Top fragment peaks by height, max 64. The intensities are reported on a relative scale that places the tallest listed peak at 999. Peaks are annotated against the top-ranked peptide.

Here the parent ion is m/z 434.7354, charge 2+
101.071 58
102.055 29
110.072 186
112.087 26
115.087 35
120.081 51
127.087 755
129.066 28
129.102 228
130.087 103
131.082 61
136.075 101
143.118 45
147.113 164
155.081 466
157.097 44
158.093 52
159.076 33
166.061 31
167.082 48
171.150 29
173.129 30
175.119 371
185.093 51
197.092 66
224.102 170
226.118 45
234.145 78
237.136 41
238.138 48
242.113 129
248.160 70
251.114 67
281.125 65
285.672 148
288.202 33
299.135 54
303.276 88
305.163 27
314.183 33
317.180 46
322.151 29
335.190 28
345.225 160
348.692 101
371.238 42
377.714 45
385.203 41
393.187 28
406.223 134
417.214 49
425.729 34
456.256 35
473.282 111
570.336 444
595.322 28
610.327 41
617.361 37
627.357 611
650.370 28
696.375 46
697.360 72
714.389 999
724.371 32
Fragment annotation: immonium Q (101.071); immonium R-NH3 (112.087); a2 (127.087); b2 (155.081); int PS-CO (157.097); y1-NH3 (158.093); int PS-H2O (167.082); y1 (175.119); int PS (185.093); b3-H2O (224.102); int PQ (226.118); b3 (242.113); b4-H2O (281.125); y5++ (285.672); y2 (288.202); b4 (299.135); y6++ (314.183); y3 (345.225); y7-H2O++ (348.692); y8++ (406.223); p-H2O++ (425.729); y4-NH3 (456.256); y4 (473.282); y5 (570.336); y6-NH3 (610.327); y6 (627.357); y7-H2O (696.375); y7-NH3 (697.360); y7 (714.389)
Peptide candidates:
* GPSGPQGIR | confident
Modifications: none; Elemental formula: C36H61N13O12; Precursor mass error: -0.0 ppm; Explained intensity: 72%; Cleavages seen: 8 of 8; Species: Homo sapiens; Observed mass: 867.456 Da; Stretches of unproven order: none

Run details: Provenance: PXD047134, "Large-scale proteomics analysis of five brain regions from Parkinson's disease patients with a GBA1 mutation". Derived from Homo sapiens. The sample: material: brain tissue; clinical group: idiopathic Parkinson's disease. The digestion used trypsin. Instrument used: Q Exactive HF. Fragmentation used: HCD.